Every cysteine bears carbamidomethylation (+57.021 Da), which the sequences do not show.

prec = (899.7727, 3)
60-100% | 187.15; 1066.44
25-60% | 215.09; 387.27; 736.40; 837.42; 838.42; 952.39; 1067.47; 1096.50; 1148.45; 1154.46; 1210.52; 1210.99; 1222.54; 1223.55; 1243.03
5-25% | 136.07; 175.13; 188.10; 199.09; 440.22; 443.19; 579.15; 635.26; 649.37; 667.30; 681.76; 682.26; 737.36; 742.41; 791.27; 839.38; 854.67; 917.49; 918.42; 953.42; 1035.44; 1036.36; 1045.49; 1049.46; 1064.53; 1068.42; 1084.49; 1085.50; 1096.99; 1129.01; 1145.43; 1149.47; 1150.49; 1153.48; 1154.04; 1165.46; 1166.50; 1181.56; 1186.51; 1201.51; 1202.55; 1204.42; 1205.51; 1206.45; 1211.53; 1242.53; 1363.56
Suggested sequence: TILDELDRGSM[Oxidation]DLGVNDTSFDLVR
ID confidence: 99%
Runners-up: none
PTMs: oxidation on M11 | Molecular formula: C113H185N31O43S | Calculated mass: 2696.2963 Da | Intensity explained: 50% | Cleavages seen: 12 of 23 | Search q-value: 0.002 | Protein: Nitrogenase molybdenum-iron protein beta chain (nifK, O84930) | Residues: 489-512 | Cleavage: one end was not made by the enzyme | Order not fixed by the main ion series: T1-I2, L3-D4, E5-D12, F20-D21, L22-V23
Annotation: 175.13 = y1 | 387.27 = y3 | 649.37 = y5 | 736.40 = y6 | 837.42 = y7 | 952.39 = y8 | 1066.44 = y9 | 1165.46 = y10 | 1222.54 = y11 | 1242.53 = y22++ | 215.09 = b2 | 443.19 = b4 | 682.26 = b12++ | 1049.46 = y9-NH3 | 1205.51 = y11-NH3 | 667.30 = b6-H2O | 187.15 = a2 | 737.36 = y6 iso1 | 953.42 = y8 iso1 | 1067.47 = y9 iso1 | 1166.50 = y10 iso1 | 1206.45 = y11-NH3 iso1 | 1223.55 = y11 iso1

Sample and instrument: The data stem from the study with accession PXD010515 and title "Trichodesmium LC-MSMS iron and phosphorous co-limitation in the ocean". The sample material stems from Trichodesmium erythraeum IMS101. The sample: strain: IMS101. Proteolytic enzyme: trypsin. The instrument used was Orbitrap Fusion. MS2 resolution: low (0.5 m/z tolerance).